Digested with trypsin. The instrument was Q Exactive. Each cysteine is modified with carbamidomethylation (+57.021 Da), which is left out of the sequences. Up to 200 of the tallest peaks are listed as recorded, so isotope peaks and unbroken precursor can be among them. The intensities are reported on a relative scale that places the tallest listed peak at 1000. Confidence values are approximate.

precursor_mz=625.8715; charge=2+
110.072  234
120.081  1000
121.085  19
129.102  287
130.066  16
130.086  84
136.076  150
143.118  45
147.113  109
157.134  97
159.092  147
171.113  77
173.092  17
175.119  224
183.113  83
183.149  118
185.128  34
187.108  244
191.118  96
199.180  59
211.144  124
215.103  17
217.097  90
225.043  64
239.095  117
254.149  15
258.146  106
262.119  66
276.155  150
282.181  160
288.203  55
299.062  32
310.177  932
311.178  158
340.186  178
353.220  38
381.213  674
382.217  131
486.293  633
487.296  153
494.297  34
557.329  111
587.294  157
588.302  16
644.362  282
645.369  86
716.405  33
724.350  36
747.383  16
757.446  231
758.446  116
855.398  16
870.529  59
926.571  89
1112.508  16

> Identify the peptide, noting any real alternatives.
[Gln->pyro-Glu]-QVVALLSAPLEK, probability 99%

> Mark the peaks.
129.10  y1-H2O
130.09  y1-NH3
143.12  internal-VA-CO
147.11  y1
157.13  internal-AL-CO
171.11  internal-VA
183.11  a2
183.15  internal-PL-CO
185.13  internal-AL
211.14  internal-PL
258.15  y2-H2O
276.16  y2
282.18  a3
310.18  b3
311.18  b3 isotope
340.19  internal-PLE
353.22  a4
381.21  b4
382.22  b4 isotope
486.29  y4
487.30  y4 isotope
494.30  b5
557.33  y5
644.36  y6
645.37  y6 isotope
757.45  y7
758.45  y7 isotope
870.53  y8
Likely interfering peptide: FNTAVVMWAMHPWER, charge 3, m/z 625.64; its peaks: y1 175.12, b2 262.12, y4 587.29, y5 724.35, y6 855.40, y8 1112.51